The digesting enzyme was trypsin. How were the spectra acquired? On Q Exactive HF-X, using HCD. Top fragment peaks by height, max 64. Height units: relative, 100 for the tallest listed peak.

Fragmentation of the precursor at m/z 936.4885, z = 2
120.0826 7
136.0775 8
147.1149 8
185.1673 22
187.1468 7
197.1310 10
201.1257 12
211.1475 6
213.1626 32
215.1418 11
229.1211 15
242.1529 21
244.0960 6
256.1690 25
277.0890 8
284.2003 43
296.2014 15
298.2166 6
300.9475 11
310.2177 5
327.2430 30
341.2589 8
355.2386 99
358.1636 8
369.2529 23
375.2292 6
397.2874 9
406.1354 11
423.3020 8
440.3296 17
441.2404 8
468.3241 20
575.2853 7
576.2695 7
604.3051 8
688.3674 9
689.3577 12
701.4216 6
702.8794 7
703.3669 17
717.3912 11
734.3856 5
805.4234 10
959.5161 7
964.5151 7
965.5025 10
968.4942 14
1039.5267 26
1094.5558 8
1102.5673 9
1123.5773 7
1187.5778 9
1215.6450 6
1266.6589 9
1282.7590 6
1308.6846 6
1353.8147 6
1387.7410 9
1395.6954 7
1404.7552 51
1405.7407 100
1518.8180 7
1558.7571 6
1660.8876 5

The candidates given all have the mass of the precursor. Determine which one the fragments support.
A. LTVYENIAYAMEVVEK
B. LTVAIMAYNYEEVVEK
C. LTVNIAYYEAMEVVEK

Answer: A
Totals of matched b and y ions: 10 for A, 4 for B and 6 for C.

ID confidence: 99%
Fragment ions: 136.0775 -> imm(Y) | 147.1149 -> y1 | 187.1468 -> a2 | 197.1310 -> b2-18 | 215.1418 -> b2 | 296.2014 -> b3-18 | 375.2292 -> y3 | 734.3856 -> y6 | 805.4234 -> y7 | 968.4942 -> y8 | 1039.5267 -> y9 | 1266.6589 -> y11 | 1395.6954 -> y12 | 1558.7571 -> y13